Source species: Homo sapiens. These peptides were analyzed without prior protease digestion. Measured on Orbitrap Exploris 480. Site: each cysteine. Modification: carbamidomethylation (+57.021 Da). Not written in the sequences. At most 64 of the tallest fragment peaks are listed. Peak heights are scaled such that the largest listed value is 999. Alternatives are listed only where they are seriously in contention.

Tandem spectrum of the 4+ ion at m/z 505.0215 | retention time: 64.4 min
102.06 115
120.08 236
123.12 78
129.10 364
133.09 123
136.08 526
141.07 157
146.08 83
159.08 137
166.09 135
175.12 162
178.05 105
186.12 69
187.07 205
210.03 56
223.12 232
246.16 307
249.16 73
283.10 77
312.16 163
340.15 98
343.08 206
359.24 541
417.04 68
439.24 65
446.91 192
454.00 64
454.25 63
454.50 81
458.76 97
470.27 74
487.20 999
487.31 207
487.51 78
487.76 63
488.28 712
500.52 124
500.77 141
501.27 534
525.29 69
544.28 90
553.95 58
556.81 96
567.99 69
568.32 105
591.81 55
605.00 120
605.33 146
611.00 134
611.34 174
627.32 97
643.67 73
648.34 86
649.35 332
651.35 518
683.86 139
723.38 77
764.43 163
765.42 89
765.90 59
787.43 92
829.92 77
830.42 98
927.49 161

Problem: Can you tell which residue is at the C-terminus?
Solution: Arginine (R)

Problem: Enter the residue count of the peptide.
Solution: 16 residues long.

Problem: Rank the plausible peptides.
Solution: ADEKKFWGKYLYEIAR (almost certain)

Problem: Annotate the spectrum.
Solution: [(102.06, "immonium E"), (120.08, "immonium F"), (136.08, "immonium Y"), (159.08, "a2"), (175.12, "y1"), (186.12, "int GK"), (187.07, "b2"), (246.16, "y2"), (359.24, "y3"), (470.27, "y4-H2O"), (488.28, "y4"), (500.52, "precursor-H2O^4"), (500.77, "precursor-NH3^4"), (501.27, "int DEKK"), (525.29, "y12^3"), (556.81, "y9^2"), (567.99, "y13^3"), (568.32, "y13^3 M+1"), (611.00, "y14^3"), (611.34, "y14^3 M+1"), (627.32, "b10^2"), (649.35, "y15^3"), (651.35, "y5"), (683.86, "b11^2"), (723.38, "y11^2"), (764.43, "y6"), (787.43, "y12^2"), (829.92, "b13^2"), (830.42, "b13^2 M+1"), (927.49, "y7")]

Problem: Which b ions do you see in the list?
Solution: b2, b10, b11 and b13.

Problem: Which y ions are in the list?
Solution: y1, y2, y3, y4, y5, y6, y7, y9, y11, y12, y13, y14 and y15.